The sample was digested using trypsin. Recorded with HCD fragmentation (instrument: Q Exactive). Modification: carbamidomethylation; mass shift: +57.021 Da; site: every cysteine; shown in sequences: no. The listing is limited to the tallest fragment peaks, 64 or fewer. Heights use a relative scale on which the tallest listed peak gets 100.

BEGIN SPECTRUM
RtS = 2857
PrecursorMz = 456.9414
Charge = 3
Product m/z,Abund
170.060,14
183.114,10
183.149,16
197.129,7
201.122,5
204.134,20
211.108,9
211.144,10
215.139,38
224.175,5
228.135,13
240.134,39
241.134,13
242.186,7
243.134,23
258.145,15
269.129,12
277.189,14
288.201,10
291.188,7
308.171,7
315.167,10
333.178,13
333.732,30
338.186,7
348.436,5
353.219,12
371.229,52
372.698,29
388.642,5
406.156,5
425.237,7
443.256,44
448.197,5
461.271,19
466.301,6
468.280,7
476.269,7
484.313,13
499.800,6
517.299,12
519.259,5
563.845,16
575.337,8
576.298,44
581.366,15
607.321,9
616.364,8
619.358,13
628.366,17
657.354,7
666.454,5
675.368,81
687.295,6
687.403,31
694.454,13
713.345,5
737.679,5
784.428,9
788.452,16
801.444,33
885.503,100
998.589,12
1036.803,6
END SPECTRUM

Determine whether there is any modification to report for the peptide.
The answer is no.

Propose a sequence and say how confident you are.
IEKLPIVDKEGK
Probability correct: 0.99

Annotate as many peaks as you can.
183.15 [internal-LP-CO]; 204.13 [y2]; 211.14 [internal-LP]; 215.14 [a2]; 240.13 [internal-EK-H2O]; 242.19 [internal-KL]; 243.13 [b2]; 258.15 [internal-EK]; 291.19 [b5++]; 315.17 [y3-H2O]; 333.18 [y3]; 338.19 [y6++]; 353.22 [b3-H2O]; 371.23 [b3]; 425.24 [internal-PIVD]; 443.26 [y8++]; 461.27 [y4]; 466.30 [b4-H2O]; 468.28 [internal-EKLP]; 484.31 [b4]; 499.80 [y9++]; 563.85 [y10++]; 576.30 [y5]; 581.37 [b5]; 619.36 [y11-H2O++]; 628.37 [y11++]; 657.35 [y6-H2O]; 666.45 [a6]; 675.37 [y6]; 694.45 [b6]; 788.45 [y7]; 885.50 [y8]; 998.59 [y9]

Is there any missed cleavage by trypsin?
Number missed: 2, directly after K3 and K9.

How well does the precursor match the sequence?
That is an error of 0.0 ppm, since the calculated m/z is 456.9414.

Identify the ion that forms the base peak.
Assignment for m/z 885.503: y8, i.e. the last 8 residues (PIVDKEGK), charge 1+.